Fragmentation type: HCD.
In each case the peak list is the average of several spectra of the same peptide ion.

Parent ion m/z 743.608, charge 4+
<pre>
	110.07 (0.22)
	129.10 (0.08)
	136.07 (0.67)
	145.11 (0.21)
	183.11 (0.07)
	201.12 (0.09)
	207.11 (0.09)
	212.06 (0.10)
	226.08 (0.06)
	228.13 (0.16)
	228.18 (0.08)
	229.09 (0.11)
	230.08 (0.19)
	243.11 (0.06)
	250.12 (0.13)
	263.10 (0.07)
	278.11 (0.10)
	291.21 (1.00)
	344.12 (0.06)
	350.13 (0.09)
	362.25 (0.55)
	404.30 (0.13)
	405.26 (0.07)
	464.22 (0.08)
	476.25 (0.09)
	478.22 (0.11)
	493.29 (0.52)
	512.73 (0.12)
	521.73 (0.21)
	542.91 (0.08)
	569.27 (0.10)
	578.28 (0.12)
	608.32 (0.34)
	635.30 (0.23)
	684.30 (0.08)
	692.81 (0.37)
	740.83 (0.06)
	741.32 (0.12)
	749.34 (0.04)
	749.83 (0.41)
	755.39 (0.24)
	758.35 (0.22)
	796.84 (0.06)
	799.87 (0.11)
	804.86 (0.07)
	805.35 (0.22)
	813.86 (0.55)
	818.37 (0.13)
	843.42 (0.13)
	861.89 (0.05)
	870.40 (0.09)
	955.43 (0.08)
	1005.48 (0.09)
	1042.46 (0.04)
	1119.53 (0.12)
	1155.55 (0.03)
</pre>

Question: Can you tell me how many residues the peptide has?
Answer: The peptide has 23 residues.

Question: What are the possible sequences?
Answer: [+144.1021]-TTENNNHSLNDNQLLNYSFDMAK[+144.1021]
Probability correct: 0.99
Alternative assignments: -

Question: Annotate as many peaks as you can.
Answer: 110.07 imm H, 136.07 imm Y, 145.11 whole tag, 183.11 internal-SL-H2O, 201.12 internal-SL, 228.13 internal-LN, 229.09 internal-NN, 230.08 internal-ND, 243.11 internal-NQ, 250.12 internal-NY-CO, 263.10 internal-FD, 278.11 internal-NY, 291.21 y1, 344.12 internal-NDN, 350.13 internal-SFD, 362.25 y2, 476.25 b3, 478.22 b7²⁺, 493.29 y3, 512.73 b8-H2O²⁺, 521.73 b8²⁺, 569.27 b9-H2O²⁺, 578.28 b9²⁺, 608.32 y4, 635.30 b10²⁺, 684.30 b11-NH3²⁺, 692.81 b11²⁺, 740.83 b12-H2O²⁺, 741.32 b12-NH3²⁺, 749.83 b12²⁺, 755.39 y5, 804.86 b13-H2O²⁺, 805.35 b13-NH3²⁺, 813.86 b13²⁺, 818.37 b6, 861.89 b14-NH3²⁺, 870.40 b14²⁺, 955.43 b7, 1005.48 y7, 1042.46 b8, 1119.53 y8, 1155.55 b9

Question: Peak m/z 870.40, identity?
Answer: The identity of the m/z 870.40 peak is b14²⁺: the first 14 residues (TTENNNHSLNDNQL), charge 2+.

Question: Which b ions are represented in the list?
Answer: b3, b6, b7, b8, b9, b10, b11, b12, b13 and b14.

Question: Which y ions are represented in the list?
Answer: y1, y2, y3, y4, y5, y7 and y8.